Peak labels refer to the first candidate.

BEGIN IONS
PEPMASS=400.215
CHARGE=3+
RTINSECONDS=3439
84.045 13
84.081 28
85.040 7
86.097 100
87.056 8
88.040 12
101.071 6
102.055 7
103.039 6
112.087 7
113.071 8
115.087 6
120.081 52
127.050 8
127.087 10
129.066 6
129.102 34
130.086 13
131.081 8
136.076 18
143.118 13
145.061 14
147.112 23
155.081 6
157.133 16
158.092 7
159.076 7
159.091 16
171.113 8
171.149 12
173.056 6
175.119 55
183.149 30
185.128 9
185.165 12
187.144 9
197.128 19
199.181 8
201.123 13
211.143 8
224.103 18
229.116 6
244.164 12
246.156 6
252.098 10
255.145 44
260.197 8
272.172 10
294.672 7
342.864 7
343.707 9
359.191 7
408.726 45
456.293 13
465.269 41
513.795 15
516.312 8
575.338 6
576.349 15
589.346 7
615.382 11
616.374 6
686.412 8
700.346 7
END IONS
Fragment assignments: 175.119 = y1, 294.672 = y4++, 359.191 = y5++, 408.726 = y6++, 465.269 = y7++, 513.795 = y8++, 342.864 = y8+++, 173.056 = b2, 158.092 = y1-NH3, 700.346 = y5-NH3, 252.098 = b3-H2O, 88.040 = a1, 145.061 = a2, 84.045 = E-H2O immonium, 86.097 = L/I immonium, 102.055 = E immonium, 112.087 = R-NH3 immonium, 159.091 = W immonium
Peptide call: DGPIVEAWRR
ID confidence: very strong
Other candidates: -
Molecular formula: C53H83N17O15
Monoisotopic mass: 1197.6255 Da
Explained intensity: 39%
Bond coverage: 6 of 9
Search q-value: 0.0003
Protein match: Uncharacterized protein (PANT1444_LOCUS4142, A0A7S0HG40)
Protein positions: 239-248
Observed mass: 1197.623 Da
Order not shown by the fragments: D1-G2, A7-R9

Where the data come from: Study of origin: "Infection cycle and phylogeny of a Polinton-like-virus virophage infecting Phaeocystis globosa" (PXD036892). The sample: method: Q Exactive HF. The digesting enzyme was trypsin. The experiment used HCD for fragmentation.